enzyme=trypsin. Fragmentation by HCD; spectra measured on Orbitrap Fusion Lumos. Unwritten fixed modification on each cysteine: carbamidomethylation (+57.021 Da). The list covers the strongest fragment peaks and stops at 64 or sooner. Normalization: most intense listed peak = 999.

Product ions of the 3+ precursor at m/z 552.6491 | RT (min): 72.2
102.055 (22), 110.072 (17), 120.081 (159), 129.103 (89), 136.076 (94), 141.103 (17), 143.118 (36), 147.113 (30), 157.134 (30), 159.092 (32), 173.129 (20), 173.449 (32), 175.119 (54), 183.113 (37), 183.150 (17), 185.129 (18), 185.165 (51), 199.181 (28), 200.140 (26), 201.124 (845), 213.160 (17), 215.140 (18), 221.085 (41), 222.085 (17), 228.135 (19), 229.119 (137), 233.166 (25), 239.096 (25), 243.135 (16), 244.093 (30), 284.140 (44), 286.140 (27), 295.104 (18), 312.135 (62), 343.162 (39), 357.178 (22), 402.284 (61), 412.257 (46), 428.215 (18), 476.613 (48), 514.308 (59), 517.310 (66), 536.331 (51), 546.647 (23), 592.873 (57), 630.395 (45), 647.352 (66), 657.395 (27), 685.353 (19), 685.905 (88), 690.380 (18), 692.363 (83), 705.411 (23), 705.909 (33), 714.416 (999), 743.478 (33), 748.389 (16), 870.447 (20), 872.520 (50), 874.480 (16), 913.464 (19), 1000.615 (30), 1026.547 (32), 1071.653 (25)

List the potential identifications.
1. DLGGELAKELLDKVR (confident)

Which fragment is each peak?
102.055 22 Imm-E
110.072 17 ?
120.081 159 ?
129.103 89 ?
136.076 94 ?
141.103 17 ?
143.118 36 ?
147.113 30 ?
157.134 30 LA-CO internal
159.092 32 ?
173.129 20 ?
173.449 32 ?
175.119 54 y1
183.113 37 ?
183.150 17 ?
185.129 18 LA internal
185.165 51 ?
199.181 28 ?
200.140 26 AK internal
201.124 845 a2
213.160 17 ?
215.140 18 EL-CO internal
221.085 41 ?
222.085 17 ?
228.135 19 LGG internal
229.119 137 b2
233.166 25 ?
239.096 25 ?
243.135 16 EL internal
244.093 30 GGE internal
284.140 44 ?
286.140 27 b3
295.104 18 ?
312.135 62 ?
343.162 39 b4
357.178 22 LGGE internal
402.284 61 y3
412.257 46 ?
428.215 18 ?
476.613 48 y13^3
514.308 59 y14^3
517.310 66 y4
536.331 51 y9^2
546.647 23 prec-H2O^3
592.873 57 y10^2
630.395 45 y5
647.352 66 ?
657.395 27 y11^2
685.353 19 ?
685.905 88 y12^2
690.380 18 ?
692.363 83 ?
705.411 23 y13-H2O^2
705.909 33 y13-NH3^2
714.416 999 y13^2
743.478 33 y6
748.389 16 ?
870.447 20 ?
872.520 50 y7
874.480 16 ?
913.464 19 b9
1000.615 30 y8
1026.547 32 b10
1071.653 25 y9